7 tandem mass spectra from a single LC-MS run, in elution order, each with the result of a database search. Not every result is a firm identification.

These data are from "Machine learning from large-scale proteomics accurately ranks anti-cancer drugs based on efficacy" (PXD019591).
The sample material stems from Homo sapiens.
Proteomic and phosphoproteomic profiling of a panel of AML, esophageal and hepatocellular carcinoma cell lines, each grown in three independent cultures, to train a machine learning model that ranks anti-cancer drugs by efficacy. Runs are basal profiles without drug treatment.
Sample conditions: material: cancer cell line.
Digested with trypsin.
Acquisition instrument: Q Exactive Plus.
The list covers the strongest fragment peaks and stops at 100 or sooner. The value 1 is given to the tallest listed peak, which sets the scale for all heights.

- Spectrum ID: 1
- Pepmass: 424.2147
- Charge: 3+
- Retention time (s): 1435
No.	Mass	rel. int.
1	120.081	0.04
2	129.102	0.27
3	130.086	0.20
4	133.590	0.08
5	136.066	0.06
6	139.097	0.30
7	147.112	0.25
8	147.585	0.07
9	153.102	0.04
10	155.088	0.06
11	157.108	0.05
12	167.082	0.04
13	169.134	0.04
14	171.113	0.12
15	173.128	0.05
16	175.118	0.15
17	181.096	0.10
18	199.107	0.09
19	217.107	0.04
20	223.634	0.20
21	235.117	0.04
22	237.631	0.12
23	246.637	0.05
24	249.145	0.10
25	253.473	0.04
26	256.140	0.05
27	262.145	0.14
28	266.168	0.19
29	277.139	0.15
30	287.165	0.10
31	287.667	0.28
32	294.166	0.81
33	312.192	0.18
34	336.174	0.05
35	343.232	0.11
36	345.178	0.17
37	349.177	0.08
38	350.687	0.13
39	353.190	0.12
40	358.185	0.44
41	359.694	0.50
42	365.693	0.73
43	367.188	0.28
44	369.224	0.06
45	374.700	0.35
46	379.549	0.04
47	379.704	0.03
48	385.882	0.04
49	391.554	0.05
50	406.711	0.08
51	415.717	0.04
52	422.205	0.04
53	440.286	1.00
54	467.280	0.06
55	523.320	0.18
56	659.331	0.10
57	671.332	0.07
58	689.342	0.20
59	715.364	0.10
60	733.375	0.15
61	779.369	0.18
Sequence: RHPTGTT[Phospho]PPVK
Probability: 85%
Alternative assignments: RHPTGT[Phospho]TPPVK (10%)
PTMs: phosphorylation on T7
Residues whose order the peaks leave open: R1-H2, P3-T4, G5-T7, P9-V10
Matched peaks for the leading candidate: 147.11 = y1+; 343.23 = y3+; 440.29 = y4+; 779.37 = y7+; 294.17 = b2+; 147.59 = b2++; 246.64 = b4++; 129.10 = y1-H2O+; 130.09 = y1-NH3+; 523.32 = y5-H3PO4+; 277.14 = b2-NH3+; 237.63 = b4-H2O++; 733.38 = b7-H3PO4+; 367.19 = b7-H3PO4++; 415.72 = b8-H3PO4++; 266.17 = a2+; 391.55 = prec-H3PO4+++

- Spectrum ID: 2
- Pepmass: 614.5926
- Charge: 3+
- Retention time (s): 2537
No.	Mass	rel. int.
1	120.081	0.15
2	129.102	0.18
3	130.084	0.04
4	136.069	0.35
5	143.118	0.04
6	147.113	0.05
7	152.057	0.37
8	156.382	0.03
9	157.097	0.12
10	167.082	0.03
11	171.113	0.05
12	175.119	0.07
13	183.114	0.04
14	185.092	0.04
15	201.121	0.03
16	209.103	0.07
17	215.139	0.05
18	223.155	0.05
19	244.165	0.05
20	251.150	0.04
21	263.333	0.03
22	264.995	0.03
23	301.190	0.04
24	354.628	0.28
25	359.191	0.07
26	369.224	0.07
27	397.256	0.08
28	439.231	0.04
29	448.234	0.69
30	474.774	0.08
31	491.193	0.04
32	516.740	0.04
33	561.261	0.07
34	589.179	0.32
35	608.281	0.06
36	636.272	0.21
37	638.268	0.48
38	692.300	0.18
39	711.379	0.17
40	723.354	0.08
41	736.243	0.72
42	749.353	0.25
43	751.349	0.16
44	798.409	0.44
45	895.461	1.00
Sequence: HAS[Phospho]SGS[Phospho]FLPSANEHLK
Probability: 60%
Alternative assignments: HASS[Phospho]GS[Phospho]FLPSANEHLK (25%); HAS[Phospho]S[Phospho]GSFLPSANEHLK (15%)
Matched peaks for the leading candidate: 147.11 = y1+; 397.26 = y3+; 711.38 = y6+; 798.41 = y7+; 895.46 = y8+; 448.23 = y8++; 209.10 = b2+; 129.10 = y1-H2O+; 130.08 = y1-NH3+; 439.23 = y8-H2O++; 589.18 = b6-H3PO4+; 736.24 = b7-H3PO4+; 157.10 = int(PS-CO); 167.08 = int(PS-H2O); 185.09 = int(PS); 223.16 = int(HL-CO); 251.15 = int(HL); 636.27 = int(PSANEH); 120.08 = F immonium

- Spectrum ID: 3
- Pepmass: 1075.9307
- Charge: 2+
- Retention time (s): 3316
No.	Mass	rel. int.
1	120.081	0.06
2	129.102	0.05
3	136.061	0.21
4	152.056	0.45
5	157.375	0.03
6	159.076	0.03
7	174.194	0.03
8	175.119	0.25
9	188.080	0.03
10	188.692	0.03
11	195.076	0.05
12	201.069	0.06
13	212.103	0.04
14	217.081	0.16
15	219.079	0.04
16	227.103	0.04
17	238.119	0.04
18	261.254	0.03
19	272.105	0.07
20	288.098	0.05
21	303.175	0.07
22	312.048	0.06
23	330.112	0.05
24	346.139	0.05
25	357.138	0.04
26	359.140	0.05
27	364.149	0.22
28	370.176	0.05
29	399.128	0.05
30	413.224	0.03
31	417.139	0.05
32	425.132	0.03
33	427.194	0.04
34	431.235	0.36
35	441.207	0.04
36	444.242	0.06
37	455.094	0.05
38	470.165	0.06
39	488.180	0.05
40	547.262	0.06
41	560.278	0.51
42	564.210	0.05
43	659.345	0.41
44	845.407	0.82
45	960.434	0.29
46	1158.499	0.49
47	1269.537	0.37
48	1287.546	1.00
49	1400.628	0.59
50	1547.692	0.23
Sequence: ASMSEFLES[Phospho]EDGEVEQQR
Probability: 99%
PTMs: phosphorylation on S9
Residues whose order the peaks leave open: A1-S2, M3-E10, G12-E13
Matched peaks: 175.12 = y1+; 303.18 = y2+; 431.24 = y3+; 560.28 = y4+; 659.35 = y5+; 845.41 = y7+; 960.43 = y8+; 159.08 = b2+; 413.22 = y3-H2O+; 1158.50 = y10-H3PO4+; 1287.55 = y11-H3PO4+; 1400.63 = y12-H3PO4+; 1547.69 = y13-H3PO4+; 272.11 = b3-H2O+; 359.14 = b4-H2O+; 488.18 = b5-H2O+; 201.07 = int(SM-H2O); 217.08 = int(SE); 219.08 = int(SM); 346.14 = int(SEF-H2O); 364.15 = int(SEF); 120.08 = F immonium

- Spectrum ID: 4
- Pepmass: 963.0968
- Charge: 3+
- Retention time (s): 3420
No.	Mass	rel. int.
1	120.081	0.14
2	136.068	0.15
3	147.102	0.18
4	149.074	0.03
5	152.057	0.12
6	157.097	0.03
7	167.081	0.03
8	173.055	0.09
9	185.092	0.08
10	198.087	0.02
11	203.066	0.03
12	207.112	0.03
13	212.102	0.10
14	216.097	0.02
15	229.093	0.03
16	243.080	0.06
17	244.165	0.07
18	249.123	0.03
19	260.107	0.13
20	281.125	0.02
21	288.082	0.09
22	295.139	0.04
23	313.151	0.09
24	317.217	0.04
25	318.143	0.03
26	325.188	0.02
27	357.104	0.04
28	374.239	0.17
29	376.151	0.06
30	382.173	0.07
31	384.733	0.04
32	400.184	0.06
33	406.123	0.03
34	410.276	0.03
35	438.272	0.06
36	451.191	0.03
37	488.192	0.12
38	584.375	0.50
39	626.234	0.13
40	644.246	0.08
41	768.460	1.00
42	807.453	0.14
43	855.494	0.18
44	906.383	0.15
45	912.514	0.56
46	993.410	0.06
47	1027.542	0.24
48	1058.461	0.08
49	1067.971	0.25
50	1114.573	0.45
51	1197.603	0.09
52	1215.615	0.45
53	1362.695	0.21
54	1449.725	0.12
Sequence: MQNNSSPSIS[Phospho]PNTSFTSDGSPSPLGGIK
Probability: 45%
Alternative assignments: MQNNSS[Phospho]PSISPNTSFTSDGSPSPLGGIK (35%); MQNNSSPS[Phospho]ISPNTSFTSDGSPSPLGGIK (5%); MQNNS[Phospho]SPSISPNTSFTSDGSPSPLGGIK (5%)
Matched peaks for the leading candidate: 317.22 = y3+; 374.24 = y4+; 244.17 = y5++; 584.38 = y6+; 768.46 = y8+; 384.73 = y8++; 855.49 = y9+; 912.51 = y10+; 1027.54 = y11+; 1114.57 = y12+; 1215.62 = y13+; 1362.70 = y14+; 1449.73 = y15+; 260.11 = b2+; 488.19 = b4+; 1197.60 = y13-H2O+; 243.08 = b2-NH3+; 644.25 = b6-H2O+; 157.10 = int(SP-CO); 167.08 = int(SP-H2O); 173.06 = int(DG); 185.09 = int(SP); 198.09 = int(NT-H2O); 203.07 = int(SD); 212.10 = int(PN); 216.10 = int(NT); 229.09 = int(NN); 249.12 = int(FT); 295.14 = int(PNT-H2O); 313.15 = int(PNT); 325.19 = int(PLGG); 400.18 = int(PNTS); 438.27 = int(PLGGI); 120.08 = F immonium

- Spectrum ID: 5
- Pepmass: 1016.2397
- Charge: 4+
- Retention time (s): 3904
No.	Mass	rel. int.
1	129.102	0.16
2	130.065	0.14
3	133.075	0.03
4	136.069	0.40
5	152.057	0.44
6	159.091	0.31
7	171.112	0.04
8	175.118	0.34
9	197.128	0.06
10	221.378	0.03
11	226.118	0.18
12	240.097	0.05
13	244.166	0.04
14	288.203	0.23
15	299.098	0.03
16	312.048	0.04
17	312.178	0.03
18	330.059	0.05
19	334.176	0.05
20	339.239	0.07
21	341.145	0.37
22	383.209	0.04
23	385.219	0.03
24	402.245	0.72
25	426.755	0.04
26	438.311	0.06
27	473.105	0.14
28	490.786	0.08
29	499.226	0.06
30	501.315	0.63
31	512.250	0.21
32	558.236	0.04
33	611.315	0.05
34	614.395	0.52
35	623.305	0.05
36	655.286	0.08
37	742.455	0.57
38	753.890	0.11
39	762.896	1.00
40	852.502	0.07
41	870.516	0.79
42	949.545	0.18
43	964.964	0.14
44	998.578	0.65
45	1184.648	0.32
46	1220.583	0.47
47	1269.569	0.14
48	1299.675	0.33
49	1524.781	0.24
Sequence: VAYEGS[Phospho]DSEKGEGAEPLKVPVWEPQDWQQQLVNIR
Probability: 45%
Alternative assignments: VAYEGSDS[Phospho]EKGEGAEPLKVPVWEPQDWQQQLVNIR (45%)
Matched peaks for the leading candidate: 175.12 = y1+; 288.20 = y2+; 402.25 = y3+; 501.32 = y4+; 614.40 = y5+; 742.46 = y6+; 870.52 = y7+; 998.58 = y8+; 1184.65 = y9+; 1299.68 = y10+; 1524.78 = y12+; 762.90 = y12++; 171.11 = b2+; 334.18 = b3+; 1269.57 = b23++; 385.22 = y3-NH3+; 753.89 = y12-H2O++; 964.96 = b19-H3PO4++; 1220.58 = b23-H3PO4++; 197.13 = int(VP); 226.12 = int(PQ); 339.24 = int(PLK); 341.15 = int(PQD); 383.21 = int(PVW); 512.25 = int(PVWE); 159.09 = W immonium

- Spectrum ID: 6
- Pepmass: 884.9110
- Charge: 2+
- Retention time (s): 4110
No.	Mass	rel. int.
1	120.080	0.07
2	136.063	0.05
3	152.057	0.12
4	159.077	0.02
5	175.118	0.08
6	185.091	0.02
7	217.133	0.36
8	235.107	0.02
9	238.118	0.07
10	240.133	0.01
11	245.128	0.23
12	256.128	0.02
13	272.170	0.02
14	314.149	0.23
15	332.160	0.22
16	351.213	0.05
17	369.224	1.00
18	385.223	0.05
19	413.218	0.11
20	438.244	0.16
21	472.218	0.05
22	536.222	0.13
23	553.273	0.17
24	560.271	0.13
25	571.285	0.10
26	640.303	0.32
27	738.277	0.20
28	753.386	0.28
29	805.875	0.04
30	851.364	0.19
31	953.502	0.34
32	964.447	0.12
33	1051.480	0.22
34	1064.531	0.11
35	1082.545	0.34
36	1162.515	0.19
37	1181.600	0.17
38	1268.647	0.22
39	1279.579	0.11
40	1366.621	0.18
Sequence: ASPFSVESLLSDS[Phospho]PPR
Probability: 99%
PTMs: phosphorylation on S13
Residues whose order the peaks leave open: A1-S2, V6-E7, S11-D12
Matched peaks: 175.12 = y1+; 272.17 = y2+; 369.22 = y3+; 536.22 = y4+; 738.28 = y6+; 851.36 = y7+; 964.45 = y8+; 1051.48 = y9+; 1279.58 = y11+; 640.30 = y11++; 1366.62 = y12+; 805.88 = y14++; 159.08 = b2+; 256.13 = b3+; 351.21 = y3-H2O+; 438.24 = y4-H3PO4+; 553.27 = y5-H3PO4+; 753.39 = y7-H3PO4+; 953.50 = y9-H3PO4+; 1082.55 = y10-H3PO4+; 1162.52 = y10-H2O+; 1268.65 = y12-H3PO4+; 238.12 = b3-H2O+; 472.22 = b5-H2O+; 571.29 = b6-H2O+; 185.09 = int(SP); 217.13 = int(PF-CO); 235.11 = int(FS); 245.13 = int(PF); 314.15 = int(SPF-H2O); 332.16 = int(SPF); 560.27 = int(PFSVE); 120.08 = F immonium

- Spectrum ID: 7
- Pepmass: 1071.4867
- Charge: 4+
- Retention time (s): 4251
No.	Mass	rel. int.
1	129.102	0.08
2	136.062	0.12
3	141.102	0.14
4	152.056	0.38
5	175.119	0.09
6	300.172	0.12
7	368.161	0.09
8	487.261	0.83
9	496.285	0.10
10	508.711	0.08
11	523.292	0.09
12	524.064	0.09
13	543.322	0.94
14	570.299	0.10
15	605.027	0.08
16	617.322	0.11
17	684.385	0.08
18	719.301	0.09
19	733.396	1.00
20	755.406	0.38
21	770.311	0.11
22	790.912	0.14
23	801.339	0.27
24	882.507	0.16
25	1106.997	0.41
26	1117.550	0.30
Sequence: LWTLSANDMEDDS[Phospho]MDLIDSDELLDPEDLKKPDPASLR
Probability: 15%
Alternative assignments: LWTLSANDMEDDSMDLIDS[Phospho]DELLDPEDLKKPDPASLR (15%); LWTLS[Phospho]ANDMEDDSMDLIDSDELLDPEDLKKPDPASLR (15%); LWT[Phospho]LSANDMEDDSMDLIDSDELLDPEDLKKPDPASLR (15%)
Matched peaks for the leading candidate: 175.12 = y1+; 543.32 = y5+; 755.41 = y7+; 733.40 = y13++; 790.91 = y14++; 300.17 = b2+; 496.29 = b4-H2O+